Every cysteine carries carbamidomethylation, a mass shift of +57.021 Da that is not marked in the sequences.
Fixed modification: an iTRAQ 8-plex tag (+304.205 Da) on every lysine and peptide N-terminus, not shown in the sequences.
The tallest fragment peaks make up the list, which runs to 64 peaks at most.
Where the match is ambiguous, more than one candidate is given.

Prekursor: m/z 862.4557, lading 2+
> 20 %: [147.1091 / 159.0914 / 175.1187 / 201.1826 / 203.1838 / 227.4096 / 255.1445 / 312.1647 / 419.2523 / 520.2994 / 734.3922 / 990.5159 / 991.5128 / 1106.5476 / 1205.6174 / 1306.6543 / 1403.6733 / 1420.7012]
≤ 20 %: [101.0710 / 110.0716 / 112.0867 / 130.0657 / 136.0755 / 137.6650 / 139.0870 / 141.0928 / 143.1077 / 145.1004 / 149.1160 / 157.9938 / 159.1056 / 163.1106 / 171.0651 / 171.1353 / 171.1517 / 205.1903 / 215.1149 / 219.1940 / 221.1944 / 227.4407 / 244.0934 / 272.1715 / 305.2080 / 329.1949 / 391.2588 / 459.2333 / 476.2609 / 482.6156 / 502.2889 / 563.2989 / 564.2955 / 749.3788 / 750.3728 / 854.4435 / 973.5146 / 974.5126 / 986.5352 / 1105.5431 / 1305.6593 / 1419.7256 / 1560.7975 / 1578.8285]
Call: NTVDQIWSFGPR
Probability: 99%
Modifications: only the fixed ones
Monoisotopic mass: 1722.8996 Da
Precursor error: -1.6 ppm
Explained intensity: 35%
Bonds covered: 10 of 11
Observed mass: 1722.897 Da
Order not fixed by the main ion series: Q5-I6
Fragment ions:
101.0710 imm. Q
112.0867 imm. R-17
159.0914 imm. W
175.1187 y1
255.1445 y2-17
272.1715 y2
312.1647 y3-17
329.1949 y3
391.2588 a1
419.2523 b1
459.2333 y4-17
476.2609 y4
502.2889 b2-18
520.2994 b2
563.2989 y5
734.3922 b4
749.3788 y6
990.5159 y8
1105.5431 y9
1305.6593 y11

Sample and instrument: Organism(s): Capra hircus. Enzymatic digestion was performed using trypsin. The data come from Q Exactive HF.